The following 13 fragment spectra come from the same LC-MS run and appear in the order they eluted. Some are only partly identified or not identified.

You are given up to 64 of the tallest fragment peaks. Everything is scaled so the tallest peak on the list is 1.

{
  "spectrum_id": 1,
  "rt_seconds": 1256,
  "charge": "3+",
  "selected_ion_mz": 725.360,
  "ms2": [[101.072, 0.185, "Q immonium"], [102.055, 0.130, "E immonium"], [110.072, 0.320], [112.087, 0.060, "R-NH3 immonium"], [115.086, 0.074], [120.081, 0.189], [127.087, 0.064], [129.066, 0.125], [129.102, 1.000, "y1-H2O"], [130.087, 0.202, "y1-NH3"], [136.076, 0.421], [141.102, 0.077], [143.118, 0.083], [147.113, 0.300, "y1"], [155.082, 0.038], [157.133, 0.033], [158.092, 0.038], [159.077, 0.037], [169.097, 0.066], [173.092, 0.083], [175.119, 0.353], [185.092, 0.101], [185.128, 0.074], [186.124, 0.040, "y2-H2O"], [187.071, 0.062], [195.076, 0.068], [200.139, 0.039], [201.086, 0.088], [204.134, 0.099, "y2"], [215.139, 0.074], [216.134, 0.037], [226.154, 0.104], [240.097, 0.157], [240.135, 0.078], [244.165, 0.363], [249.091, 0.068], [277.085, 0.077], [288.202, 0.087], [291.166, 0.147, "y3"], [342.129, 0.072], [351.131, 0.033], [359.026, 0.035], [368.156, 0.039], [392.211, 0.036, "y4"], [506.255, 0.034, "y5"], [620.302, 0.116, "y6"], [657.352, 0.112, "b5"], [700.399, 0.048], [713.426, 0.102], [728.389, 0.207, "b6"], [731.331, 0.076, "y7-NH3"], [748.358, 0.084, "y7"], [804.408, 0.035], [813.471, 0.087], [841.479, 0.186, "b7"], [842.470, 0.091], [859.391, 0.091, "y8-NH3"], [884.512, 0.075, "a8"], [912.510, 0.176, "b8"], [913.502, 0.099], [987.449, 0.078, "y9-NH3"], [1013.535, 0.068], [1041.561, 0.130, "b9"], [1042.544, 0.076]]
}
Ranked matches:
#1 MRLQQALAEQ[+0.9840]QQQNNTSGK (0.40)
#2 MRLQQALAEQQ[+0.9840]QQNNTSGK (0.30)
#3 MRLQQALAEQQQ[+0.9840]QNNTSGK (0.20)
#4 MRLQQALAEQQQQNNTSGK selected as M+1 (0.05)
Taxon: Homo sapiens
Neutral mass: 2173.058 Da

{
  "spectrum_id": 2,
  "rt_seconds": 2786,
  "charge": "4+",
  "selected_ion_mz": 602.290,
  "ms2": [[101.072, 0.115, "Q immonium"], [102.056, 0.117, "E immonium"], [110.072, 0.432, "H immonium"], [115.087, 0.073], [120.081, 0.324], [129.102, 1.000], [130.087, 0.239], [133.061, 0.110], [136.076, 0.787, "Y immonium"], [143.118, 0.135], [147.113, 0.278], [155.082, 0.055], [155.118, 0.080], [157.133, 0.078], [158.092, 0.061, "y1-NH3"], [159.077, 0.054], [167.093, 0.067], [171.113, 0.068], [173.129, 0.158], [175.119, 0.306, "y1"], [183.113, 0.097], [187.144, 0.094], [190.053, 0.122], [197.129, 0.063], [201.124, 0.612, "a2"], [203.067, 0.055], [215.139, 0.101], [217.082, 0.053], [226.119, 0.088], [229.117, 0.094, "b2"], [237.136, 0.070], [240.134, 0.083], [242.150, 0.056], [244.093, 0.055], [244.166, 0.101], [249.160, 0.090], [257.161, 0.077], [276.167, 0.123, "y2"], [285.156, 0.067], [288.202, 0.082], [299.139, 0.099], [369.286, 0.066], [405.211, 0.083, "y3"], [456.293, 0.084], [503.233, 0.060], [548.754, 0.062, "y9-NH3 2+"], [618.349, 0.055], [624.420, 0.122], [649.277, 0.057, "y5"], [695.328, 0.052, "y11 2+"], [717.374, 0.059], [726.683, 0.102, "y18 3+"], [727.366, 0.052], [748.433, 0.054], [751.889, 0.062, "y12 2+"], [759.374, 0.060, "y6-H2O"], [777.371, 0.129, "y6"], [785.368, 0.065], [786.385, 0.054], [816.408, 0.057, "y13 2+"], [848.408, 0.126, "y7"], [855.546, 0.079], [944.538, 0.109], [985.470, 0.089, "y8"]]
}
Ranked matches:
#1 N[+0.9840]LSDSEKELYIQHAKEDETR (0.98)
Calculated monoisotopic mass: 2405.1347 Da
Cleavages seen: 11 of 19
Taxon: Homo sapiens
Neutral mass: 2405.131 Da

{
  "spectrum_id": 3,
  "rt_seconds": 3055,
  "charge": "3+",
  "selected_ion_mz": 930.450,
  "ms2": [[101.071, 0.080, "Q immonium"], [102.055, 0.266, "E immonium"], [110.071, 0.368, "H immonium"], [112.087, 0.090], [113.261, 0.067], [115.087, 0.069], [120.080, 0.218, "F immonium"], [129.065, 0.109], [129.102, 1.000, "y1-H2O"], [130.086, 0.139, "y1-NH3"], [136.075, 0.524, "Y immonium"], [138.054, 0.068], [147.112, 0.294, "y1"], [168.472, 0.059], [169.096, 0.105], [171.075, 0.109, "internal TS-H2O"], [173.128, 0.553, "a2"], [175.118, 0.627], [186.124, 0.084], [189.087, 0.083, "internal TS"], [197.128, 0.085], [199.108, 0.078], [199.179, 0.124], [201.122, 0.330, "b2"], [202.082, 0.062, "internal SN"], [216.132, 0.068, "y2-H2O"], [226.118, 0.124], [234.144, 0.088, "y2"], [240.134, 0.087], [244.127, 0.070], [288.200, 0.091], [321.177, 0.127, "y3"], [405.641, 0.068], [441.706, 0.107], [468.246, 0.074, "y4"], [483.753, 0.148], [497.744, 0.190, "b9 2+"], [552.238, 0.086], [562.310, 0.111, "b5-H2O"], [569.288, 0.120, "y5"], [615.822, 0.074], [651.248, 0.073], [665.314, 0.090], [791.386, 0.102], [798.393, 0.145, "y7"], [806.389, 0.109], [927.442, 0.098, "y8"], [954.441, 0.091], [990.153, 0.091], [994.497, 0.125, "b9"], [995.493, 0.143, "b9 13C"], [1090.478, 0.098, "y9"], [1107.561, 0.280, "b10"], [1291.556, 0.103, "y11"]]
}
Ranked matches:
#1 TVNKHGDEIITSTTSNYETQTFSSK selected as M+1 (0.90)
Calculated monoisotopic mass: 2787.3199 Da
Cleavages seen: 12 of 24
Taxon: Homo sapiens
Neutral mass: 2788.328 Da (M+1 peak)

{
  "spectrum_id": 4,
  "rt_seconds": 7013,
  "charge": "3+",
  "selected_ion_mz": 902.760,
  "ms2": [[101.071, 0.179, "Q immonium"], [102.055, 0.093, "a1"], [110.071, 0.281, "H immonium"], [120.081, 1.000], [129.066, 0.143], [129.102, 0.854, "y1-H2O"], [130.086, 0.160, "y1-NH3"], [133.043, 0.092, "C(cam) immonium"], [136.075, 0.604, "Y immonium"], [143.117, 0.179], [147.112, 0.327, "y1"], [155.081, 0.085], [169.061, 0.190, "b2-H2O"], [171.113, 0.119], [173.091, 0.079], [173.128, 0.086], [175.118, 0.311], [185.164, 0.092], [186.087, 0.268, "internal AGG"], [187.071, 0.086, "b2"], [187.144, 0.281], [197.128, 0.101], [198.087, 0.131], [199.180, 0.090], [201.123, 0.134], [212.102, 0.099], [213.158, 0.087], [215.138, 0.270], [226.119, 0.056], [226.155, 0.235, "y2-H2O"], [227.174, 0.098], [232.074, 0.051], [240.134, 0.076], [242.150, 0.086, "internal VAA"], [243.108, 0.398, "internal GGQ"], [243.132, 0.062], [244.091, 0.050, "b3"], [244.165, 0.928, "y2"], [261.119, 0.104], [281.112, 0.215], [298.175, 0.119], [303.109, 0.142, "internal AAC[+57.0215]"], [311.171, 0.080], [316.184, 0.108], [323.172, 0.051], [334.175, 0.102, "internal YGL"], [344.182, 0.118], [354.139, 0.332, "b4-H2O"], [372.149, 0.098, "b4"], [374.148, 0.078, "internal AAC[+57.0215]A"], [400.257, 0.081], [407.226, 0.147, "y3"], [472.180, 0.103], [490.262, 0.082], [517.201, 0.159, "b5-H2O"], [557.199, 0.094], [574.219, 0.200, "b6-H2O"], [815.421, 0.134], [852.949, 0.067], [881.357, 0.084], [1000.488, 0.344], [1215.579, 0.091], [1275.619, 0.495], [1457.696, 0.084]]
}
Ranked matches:
#1 EGGQYGLVAAC[+57.0215]AAGGQ[+0.9840]GHAMIVEAYPK (0.30)
#2 EGGQYGLVAAC[+57.0215]AAGGQGHAMIVEAYPK selected as M+1 (0.25)
#3 anything else (0.45)
Neutral mass: 2705.258 Da

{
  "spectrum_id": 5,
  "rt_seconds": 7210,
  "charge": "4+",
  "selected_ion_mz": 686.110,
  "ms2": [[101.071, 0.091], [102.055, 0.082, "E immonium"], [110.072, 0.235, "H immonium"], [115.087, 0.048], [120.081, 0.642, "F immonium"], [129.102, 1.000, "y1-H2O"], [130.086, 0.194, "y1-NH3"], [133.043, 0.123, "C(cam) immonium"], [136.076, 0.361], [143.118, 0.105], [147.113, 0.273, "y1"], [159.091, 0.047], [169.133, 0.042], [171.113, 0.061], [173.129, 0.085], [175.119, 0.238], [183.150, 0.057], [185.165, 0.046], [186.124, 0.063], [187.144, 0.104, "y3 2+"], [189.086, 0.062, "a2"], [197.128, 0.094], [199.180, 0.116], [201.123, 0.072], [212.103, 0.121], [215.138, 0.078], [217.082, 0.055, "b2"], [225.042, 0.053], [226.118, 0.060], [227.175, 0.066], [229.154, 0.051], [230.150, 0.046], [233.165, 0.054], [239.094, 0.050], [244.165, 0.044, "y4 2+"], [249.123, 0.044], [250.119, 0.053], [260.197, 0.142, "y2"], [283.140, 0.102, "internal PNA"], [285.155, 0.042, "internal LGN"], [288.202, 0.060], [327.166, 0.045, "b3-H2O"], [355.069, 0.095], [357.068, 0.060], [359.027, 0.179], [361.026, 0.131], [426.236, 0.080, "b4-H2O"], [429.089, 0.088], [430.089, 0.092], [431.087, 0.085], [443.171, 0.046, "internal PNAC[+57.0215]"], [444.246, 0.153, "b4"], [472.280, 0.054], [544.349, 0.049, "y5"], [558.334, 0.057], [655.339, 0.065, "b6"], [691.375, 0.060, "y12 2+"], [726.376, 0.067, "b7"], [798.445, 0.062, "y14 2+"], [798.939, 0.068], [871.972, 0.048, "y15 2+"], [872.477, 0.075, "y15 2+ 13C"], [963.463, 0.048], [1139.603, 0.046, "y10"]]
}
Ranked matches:
#1 DTKVPNAC[+57.0215]LFTINKEDHTLGNIIK (0.99)
Calculated monoisotopic mass: 2740.4218 Da
Cleavages seen: 13 of 23
Neutral mass: 2740.411 Da

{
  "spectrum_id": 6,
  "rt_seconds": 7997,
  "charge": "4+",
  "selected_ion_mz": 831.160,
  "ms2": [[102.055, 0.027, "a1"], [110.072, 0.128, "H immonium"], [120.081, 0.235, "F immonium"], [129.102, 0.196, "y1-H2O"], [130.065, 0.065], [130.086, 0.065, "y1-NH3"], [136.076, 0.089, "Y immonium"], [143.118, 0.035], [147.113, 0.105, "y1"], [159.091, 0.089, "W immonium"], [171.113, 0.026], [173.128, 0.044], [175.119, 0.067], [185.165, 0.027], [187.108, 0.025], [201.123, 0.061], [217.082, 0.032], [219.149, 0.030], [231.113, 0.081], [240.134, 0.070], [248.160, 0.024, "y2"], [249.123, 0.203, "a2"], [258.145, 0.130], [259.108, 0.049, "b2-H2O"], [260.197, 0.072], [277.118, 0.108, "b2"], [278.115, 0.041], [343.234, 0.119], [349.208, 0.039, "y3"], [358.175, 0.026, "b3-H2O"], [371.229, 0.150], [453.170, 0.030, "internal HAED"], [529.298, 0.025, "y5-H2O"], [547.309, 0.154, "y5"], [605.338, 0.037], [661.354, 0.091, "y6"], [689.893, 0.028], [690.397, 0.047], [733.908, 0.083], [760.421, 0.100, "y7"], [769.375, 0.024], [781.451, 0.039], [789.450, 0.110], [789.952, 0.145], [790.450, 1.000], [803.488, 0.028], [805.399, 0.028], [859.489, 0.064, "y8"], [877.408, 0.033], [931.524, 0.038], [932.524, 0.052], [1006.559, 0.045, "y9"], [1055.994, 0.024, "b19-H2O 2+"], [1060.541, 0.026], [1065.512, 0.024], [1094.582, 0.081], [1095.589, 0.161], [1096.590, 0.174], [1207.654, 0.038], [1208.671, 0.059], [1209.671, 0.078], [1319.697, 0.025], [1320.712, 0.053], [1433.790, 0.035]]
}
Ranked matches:
#1 EFVSESGVKYHINSVHAEDWFVVNPTTTK selected as M+1 (0.65)
#2 EFVSESGVKYHIN[+0.9840]SVHAEDWFVVNPTTTK (0.20)
Taxon: Homo sapiens
Neutral mass: 3320.611 Da (M+1 peak)

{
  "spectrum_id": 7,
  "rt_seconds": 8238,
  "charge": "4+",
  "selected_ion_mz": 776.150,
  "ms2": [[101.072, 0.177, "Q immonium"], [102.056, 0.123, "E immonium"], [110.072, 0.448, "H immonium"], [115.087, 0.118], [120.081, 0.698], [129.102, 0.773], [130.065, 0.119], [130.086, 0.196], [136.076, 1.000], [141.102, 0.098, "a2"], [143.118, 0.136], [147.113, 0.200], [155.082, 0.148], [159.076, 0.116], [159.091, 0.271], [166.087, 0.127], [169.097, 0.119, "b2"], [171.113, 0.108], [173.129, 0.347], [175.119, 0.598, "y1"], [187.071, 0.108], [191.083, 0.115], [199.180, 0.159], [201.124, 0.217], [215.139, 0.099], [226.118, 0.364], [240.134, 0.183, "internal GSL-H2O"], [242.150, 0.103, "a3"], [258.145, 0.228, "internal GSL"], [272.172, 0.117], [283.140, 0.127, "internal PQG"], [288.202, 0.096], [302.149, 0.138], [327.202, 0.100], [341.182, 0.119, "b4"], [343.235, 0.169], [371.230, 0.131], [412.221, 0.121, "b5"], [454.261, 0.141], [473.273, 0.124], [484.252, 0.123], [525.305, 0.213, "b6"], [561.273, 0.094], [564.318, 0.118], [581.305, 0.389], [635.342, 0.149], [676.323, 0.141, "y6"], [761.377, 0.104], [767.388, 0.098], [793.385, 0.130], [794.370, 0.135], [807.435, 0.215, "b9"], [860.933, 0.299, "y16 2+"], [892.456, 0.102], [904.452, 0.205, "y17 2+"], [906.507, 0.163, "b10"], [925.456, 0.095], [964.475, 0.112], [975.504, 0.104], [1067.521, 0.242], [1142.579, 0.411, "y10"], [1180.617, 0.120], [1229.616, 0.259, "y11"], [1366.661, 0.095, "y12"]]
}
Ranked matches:
#1 APTAALPQGVVM[+15.9949]AASPGSLHSPQQLAEEATR (0.90)
Calculated monoisotopic mass: 3100.5611 Da
Cleavages seen: 13 of 30
Taxon: Homo sapiens
Neutral mass: 3100.571 Da

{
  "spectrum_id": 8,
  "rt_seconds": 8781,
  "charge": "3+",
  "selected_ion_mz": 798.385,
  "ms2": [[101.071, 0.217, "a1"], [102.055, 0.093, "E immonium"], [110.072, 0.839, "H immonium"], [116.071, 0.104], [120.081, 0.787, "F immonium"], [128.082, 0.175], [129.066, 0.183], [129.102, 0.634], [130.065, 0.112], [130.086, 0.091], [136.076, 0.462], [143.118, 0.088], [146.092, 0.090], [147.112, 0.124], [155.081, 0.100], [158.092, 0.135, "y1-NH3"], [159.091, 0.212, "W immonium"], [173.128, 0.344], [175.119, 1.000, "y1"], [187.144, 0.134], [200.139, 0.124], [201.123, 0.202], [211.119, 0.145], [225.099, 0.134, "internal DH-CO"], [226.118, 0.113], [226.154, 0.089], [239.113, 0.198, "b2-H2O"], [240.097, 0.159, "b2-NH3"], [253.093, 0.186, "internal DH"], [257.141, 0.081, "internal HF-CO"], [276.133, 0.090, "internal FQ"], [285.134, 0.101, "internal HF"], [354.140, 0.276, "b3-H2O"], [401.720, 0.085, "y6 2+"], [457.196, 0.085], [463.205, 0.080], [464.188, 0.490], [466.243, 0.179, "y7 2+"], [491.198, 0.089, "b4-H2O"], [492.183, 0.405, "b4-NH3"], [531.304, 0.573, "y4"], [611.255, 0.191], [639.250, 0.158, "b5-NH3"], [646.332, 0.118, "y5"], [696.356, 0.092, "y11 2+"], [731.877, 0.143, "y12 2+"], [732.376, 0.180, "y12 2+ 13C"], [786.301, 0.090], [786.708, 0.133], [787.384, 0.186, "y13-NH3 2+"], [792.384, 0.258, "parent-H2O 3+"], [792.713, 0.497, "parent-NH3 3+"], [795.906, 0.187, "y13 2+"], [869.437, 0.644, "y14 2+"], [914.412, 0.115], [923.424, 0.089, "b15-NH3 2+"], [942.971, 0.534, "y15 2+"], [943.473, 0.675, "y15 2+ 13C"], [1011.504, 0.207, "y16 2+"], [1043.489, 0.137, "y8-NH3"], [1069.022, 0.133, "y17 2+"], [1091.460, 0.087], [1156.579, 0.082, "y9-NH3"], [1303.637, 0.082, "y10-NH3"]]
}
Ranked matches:
#1 QQDHFFQAAFLEERDAWVR (0.99)
Calculated monoisotopic mass: 2392.1349 Da
Cleavages seen: 12 of 18
Taxon: Homo sapiens
Neutral mass: 2392.133 Da

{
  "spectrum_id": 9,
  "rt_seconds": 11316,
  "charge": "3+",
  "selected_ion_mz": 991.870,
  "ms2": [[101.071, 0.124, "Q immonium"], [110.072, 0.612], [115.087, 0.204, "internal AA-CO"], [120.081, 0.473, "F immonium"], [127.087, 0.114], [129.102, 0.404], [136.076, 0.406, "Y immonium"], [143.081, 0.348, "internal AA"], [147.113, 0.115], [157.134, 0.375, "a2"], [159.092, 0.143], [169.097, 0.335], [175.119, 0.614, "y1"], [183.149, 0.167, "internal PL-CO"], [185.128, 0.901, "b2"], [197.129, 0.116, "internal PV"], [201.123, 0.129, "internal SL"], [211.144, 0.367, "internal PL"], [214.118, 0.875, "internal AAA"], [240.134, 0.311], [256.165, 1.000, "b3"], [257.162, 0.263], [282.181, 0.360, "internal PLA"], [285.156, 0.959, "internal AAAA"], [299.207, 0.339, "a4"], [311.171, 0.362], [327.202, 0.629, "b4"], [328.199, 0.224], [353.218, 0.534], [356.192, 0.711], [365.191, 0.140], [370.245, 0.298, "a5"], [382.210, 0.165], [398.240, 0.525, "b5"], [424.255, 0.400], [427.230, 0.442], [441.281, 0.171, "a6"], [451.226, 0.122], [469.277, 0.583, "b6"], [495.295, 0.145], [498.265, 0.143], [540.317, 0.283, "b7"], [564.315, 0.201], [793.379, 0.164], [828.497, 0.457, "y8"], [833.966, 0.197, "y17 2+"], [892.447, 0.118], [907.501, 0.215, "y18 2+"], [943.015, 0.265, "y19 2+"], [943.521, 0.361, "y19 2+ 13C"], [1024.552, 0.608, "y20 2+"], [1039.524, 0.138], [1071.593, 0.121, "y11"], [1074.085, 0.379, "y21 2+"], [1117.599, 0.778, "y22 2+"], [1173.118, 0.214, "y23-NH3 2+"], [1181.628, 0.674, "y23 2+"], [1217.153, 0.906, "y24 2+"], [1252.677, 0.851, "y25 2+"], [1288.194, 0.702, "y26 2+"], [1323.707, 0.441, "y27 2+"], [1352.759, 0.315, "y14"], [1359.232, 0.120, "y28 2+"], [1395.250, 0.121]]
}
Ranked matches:
#1 LAAAAAAAQSVYAFSARPLAGGEPVSLGSLR selected as M+1 (0.90)
Calculated monoisotopic mass: 2971.5880 Da
Cleavages seen: 17 of 30
Taxon: Homo sapiens
Neutral mass: 2972.588 Da (M+1 peak)

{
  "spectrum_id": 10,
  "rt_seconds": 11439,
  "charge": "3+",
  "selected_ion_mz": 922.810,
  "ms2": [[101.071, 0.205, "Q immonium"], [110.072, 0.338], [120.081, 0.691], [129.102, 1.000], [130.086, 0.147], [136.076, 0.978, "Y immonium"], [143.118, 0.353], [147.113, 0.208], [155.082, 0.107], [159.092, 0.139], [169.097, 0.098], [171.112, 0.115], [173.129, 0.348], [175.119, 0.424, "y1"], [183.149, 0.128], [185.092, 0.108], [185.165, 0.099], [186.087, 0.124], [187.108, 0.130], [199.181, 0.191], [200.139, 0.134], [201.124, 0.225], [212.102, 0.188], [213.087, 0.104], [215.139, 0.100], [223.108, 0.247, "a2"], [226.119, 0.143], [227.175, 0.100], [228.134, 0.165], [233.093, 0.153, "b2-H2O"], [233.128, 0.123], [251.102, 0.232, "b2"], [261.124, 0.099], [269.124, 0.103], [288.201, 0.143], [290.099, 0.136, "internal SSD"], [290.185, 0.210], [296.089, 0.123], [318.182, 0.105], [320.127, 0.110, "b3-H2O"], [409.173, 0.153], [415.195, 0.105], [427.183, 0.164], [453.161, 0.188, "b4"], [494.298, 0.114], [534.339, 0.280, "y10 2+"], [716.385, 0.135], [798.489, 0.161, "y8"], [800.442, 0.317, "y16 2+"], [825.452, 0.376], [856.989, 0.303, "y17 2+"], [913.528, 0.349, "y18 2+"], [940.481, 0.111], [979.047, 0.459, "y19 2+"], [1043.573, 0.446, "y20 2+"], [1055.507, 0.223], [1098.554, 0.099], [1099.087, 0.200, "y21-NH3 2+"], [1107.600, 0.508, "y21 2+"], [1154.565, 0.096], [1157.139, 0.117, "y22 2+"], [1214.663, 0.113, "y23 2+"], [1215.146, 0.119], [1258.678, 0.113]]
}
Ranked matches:
#1 YSSDVQEMILSSATADRIPIAVSGVR selected as M+1 (0.90)
Calculated monoisotopic mass: 2764.4065 Da
Cleavages seen: 12 of 25
Taxon: Homo sapiens
Neutral mass: 2765.408 Da (M+1 peak)

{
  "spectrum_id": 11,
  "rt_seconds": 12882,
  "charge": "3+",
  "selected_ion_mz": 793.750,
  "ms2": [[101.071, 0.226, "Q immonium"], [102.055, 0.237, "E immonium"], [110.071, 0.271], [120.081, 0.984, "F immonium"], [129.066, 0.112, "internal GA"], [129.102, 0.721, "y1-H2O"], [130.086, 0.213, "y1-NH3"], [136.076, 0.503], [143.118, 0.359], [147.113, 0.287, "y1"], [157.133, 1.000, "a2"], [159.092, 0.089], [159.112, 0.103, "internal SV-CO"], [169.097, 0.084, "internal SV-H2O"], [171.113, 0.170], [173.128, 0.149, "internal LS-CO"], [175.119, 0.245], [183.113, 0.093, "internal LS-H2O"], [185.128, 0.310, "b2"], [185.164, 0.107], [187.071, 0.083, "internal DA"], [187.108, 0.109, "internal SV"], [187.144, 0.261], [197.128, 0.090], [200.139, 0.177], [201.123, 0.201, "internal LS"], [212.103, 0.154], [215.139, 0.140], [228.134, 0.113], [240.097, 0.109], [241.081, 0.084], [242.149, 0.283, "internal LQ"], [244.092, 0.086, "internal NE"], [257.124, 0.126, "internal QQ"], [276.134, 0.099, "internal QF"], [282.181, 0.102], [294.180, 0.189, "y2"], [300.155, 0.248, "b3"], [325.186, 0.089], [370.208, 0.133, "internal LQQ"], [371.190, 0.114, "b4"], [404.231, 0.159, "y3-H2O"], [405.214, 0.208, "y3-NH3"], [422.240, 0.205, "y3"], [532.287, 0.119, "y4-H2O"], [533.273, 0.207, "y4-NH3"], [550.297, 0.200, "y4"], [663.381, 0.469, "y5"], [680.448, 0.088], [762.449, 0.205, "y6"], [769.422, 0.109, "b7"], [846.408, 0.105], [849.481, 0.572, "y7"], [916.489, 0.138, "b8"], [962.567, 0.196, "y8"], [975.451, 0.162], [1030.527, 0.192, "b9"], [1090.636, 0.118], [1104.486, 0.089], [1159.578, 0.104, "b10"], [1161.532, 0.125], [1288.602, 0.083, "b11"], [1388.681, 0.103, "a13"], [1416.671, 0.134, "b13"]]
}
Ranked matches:
#1 AIDALREFNEEGALSVLQQFK selected as M+1 (0.90)
Calculated monoisotopic mass: 2377.2278 Da
Cleavages seen: 16 of 20
Taxon: Homo sapiens
Neutral mass: 2378.228 Da (M+1 peak)

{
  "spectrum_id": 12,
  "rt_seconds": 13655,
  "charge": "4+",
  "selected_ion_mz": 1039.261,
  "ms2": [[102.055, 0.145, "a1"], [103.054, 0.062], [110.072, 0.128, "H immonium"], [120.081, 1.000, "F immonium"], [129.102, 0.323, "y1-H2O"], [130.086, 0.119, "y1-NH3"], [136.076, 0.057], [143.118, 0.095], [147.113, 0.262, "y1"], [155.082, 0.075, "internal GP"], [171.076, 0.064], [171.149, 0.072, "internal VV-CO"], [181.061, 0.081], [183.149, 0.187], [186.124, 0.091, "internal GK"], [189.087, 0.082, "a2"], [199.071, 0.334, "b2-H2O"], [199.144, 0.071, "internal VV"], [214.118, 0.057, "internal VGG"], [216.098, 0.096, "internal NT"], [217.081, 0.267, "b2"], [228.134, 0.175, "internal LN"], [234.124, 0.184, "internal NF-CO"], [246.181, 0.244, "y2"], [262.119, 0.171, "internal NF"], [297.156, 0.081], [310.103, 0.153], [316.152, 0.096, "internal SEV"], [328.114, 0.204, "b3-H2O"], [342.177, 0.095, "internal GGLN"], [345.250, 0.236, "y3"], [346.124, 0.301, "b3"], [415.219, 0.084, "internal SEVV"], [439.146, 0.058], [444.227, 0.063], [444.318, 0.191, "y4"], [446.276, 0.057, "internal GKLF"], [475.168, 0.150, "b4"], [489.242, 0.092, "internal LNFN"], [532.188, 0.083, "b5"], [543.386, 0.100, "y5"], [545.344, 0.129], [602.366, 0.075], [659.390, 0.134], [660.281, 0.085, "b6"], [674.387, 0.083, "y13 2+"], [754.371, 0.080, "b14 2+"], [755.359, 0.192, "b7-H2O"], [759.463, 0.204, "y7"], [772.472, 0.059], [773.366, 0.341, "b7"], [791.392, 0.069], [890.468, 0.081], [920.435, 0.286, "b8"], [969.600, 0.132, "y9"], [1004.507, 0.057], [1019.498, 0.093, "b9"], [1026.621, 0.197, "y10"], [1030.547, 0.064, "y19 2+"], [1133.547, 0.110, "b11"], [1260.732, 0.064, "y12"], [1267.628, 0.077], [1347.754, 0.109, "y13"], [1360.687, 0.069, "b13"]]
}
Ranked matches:
#1 [+42.0106]-SSEEGKLFVGGLNFNTDEQALEDHFSSFGPISEVVVVK (0.99)
Calculated monoisotopic mass: 4153.0168 Da
Cleavages seen: 22 of 37
Taxon: Homo sapiens
Neutral mass: 4153.015 Da

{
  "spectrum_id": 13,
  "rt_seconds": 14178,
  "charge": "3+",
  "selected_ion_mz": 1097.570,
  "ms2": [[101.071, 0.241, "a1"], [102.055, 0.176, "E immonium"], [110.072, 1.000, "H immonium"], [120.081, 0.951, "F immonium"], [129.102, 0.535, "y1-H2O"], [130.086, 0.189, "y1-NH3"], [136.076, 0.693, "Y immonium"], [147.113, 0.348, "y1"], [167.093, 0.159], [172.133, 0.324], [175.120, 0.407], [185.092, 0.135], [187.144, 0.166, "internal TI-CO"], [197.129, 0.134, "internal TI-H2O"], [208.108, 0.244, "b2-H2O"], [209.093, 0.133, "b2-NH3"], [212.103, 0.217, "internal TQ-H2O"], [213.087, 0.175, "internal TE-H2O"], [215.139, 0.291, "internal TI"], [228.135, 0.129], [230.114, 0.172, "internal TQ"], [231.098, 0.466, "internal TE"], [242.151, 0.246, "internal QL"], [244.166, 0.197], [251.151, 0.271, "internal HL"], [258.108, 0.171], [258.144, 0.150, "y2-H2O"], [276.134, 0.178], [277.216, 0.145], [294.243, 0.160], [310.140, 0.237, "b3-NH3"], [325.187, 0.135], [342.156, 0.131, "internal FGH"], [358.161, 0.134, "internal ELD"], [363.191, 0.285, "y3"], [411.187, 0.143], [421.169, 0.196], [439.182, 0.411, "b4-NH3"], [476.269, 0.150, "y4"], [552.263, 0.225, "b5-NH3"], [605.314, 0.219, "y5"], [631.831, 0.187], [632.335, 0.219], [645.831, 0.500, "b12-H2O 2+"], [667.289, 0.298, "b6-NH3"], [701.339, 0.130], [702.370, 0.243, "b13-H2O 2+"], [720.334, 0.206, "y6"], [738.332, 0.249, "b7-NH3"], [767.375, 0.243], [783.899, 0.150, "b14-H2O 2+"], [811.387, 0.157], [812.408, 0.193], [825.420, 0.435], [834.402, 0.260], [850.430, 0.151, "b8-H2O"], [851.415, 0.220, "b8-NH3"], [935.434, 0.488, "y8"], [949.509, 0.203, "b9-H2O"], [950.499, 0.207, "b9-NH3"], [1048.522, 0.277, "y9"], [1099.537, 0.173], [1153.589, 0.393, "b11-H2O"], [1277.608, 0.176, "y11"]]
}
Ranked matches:
#1 QPTELDALVFGHLYTILTTQLTNDELSEK selected as M+1 (0.90)
Calculated monoisotopic mass: 3288.6766 Da
Cleavages seen: 8 of 28
Taxon: Homo sapiens
Neutral mass: 3289.688 Da (M+1 peak)

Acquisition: The biological source of the sample is Homo sapiens. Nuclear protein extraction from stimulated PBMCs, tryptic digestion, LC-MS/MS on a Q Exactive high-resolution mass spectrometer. Sample details: material: peripheral blood mononuclear cells; treatment: inflammatory stimulation; extract: nuclear proteins; method: Q Exactive LC-MS/MS. The enzyme used for digestion was trypsin. Precursors were fragmented using HCD.